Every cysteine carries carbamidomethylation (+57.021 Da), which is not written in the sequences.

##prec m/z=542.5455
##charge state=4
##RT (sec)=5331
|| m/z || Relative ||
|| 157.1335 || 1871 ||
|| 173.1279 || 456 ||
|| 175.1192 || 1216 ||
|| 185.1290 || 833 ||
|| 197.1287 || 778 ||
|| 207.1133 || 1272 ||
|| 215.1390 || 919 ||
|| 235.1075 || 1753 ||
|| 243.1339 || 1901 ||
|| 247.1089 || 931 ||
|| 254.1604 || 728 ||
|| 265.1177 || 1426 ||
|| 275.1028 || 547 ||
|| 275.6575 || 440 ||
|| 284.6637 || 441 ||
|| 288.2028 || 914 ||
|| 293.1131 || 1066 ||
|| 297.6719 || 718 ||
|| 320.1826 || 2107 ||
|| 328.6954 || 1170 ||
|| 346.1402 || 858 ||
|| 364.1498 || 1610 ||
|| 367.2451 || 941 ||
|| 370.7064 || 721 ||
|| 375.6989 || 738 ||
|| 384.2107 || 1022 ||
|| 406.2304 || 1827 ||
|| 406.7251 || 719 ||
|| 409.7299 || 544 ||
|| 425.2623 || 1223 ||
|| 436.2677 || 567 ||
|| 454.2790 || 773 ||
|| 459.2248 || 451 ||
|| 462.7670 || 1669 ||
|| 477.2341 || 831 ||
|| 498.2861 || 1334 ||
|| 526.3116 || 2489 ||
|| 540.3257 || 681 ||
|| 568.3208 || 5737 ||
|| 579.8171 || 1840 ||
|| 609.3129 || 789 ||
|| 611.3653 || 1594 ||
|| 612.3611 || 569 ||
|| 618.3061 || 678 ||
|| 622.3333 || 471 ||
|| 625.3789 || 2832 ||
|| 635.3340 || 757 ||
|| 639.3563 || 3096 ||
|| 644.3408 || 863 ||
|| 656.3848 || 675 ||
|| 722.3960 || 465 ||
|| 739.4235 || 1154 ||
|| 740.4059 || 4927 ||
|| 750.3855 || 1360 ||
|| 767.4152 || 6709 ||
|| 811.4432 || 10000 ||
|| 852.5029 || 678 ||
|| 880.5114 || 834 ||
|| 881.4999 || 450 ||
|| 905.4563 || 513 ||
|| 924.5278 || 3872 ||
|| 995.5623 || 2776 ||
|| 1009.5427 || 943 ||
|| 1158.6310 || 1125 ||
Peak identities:
ion	m/z
y1 +R	175.1192
y2 +L	288.2028
y3 +H	425.2623
y4 +T	526.3116
y5 +V	625.3789
y6 +D	740.4059
y6++	370.7064
y7 +A	811.4432
y8 +I	924.5278
y8++	462.7670
y9 +A	995.5623
y9++	498.2861
y10 +Y	1158.6310
y10++	579.8171
y11++ +E	644.3408
b2 +RP	254.1604
b3 +L	367.2451
b4 +S	454.2790
b5 +N	568.3208
b5++	284.6637
b6 +A	639.3563
b6++	320.1826
b7 +Q	767.4152
b7++	384.2107
b9 +IE	1009.5427
y6-H2O	722.3960
y11-H2O++	635.3340
b4-H2O	436.2677
b5-H2O++	275.6575
b7-NH3	750.3855
b7-NH3++	375.6989
a5	540.3257
a6	611.3653
a7	739.4235
internal AI-CO	157.1335
internal AI	185.1290
internal YA-CO	207.1133
internal IE-CO	215.1390
internal YA	235.1075
internal IE	243.1339
internal EY-CO	265.1177
internal EY-H2O	275.1028
internal EY	293.1131
internal EYA-H2O	346.1402
internal EYA	364.1498
internal IEYA	477.2341
Peptide call: RPLSNAQIEYAIADVTHLR [99%]
PTMs: none
Calculated monoisotopic mass: 2166.1546 Da
Share of listed intensity explained: 86%
Bonds covered: 17 of 18
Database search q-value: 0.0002
Precursor neutral mass: 2166.153 Da
Order not shown by the fragments: R1-P2

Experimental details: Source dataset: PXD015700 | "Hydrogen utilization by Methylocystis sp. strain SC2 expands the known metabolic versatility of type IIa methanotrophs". The sample was sourced from Methylocystis hydrogenophila. Recorded for this sample: strain: SC2; material: cells. Protease: trypsin. MS used: Q Exactive.